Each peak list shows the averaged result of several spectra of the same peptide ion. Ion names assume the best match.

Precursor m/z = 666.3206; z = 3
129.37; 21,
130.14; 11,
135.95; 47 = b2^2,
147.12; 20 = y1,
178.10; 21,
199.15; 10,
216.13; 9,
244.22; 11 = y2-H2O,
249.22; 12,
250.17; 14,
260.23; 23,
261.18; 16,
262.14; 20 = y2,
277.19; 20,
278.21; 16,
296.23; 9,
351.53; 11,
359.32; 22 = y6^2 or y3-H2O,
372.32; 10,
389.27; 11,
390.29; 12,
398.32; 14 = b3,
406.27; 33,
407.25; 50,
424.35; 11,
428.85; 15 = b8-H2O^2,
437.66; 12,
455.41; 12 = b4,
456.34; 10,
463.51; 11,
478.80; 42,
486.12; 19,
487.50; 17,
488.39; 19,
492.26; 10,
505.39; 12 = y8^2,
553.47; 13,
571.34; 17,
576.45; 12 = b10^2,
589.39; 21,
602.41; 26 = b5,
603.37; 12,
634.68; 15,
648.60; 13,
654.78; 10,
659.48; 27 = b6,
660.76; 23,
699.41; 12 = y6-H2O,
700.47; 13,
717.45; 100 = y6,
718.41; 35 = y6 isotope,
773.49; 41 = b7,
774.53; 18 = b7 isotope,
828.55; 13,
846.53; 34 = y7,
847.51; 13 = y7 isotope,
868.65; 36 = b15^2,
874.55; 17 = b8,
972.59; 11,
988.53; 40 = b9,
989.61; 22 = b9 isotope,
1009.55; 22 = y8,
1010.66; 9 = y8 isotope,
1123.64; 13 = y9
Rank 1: RIQGFGNTNYEPSRDDK
Est. probability: 0.99
Other candidates: none found
PTMs: none
Elemental formula: C84H129N27O30
Monoisotopic mass: 1995.9399 Da
Stretches of unproven order: R1-I2, P12-D15

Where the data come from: The analysed material came from Zea mays. Fragmentation method: HCD. Fragments were measured at unit resolution, so match them within 0.5 m/z.